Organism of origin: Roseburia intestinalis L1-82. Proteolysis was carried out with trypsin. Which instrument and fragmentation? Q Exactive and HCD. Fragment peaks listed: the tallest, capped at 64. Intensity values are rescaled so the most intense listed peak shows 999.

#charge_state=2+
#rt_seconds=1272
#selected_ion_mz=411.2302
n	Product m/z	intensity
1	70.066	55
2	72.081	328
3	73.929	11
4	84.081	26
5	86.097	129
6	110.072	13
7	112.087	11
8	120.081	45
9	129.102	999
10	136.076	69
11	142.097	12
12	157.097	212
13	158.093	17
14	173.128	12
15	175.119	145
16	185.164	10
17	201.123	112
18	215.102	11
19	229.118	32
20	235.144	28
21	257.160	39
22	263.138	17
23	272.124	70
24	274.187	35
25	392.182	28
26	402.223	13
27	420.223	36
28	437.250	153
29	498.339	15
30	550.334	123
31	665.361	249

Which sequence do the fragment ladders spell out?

For precursor m/z 411.2302 and charge 2+: neutral mass 820.446 Da.

y series, C-terminal residue first, counted from water plus a proton (19.018):
y1 175.119: +156.101 = R
y2 274.187: +99.068 = V
y3 437.250: +163.063 = Y
y4 550.334: +113.084 = L/I
y5 665.361: +115.027 = D
Spacing between the final y ion and MH+: 156.09 = a gap (could be R, or G + V, in either order)

Starting from a proton (1.007), the b series reads from the N-terminus:
b 157.097: +156.090 = a gap (could be R, or G + V, in either order)
b 272.124: +115.027 = D

Putting the steps together: <156.090>DLYVR. This is not a full sequence. L = Leu or Ile.

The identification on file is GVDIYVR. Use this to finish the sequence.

Gap 156.090 -> GV (156.090)
Calculated mass 820.444 Da; observed 820.446 Da.

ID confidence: 0.99
Ions assigned: 129.10 = a2 | 72.08 = Imm-V | 665.36 = y5 | 157.10 = b2 | 437.25 = y3 | 175.12 = y1 | 86.10 = Imm-L/I | 550.33 = y4 | 201.12 = internal-DI-CO | 272.12 = b3 | 136.08 = Imm-Y | 257.16 = y2-NH3 | 420.22 = y3-NH3 | 274.19 = y2 | 229.12 = internal-DI | 392.18 = internal-DIY | 235.14 = internal-YV-CO | 263.14 = internal-YV | 158.09 = y1-NH3 | 402.22 = prec-H2O++ | 112.09 = Imm-R-NH3 | 215.10 = internal-VD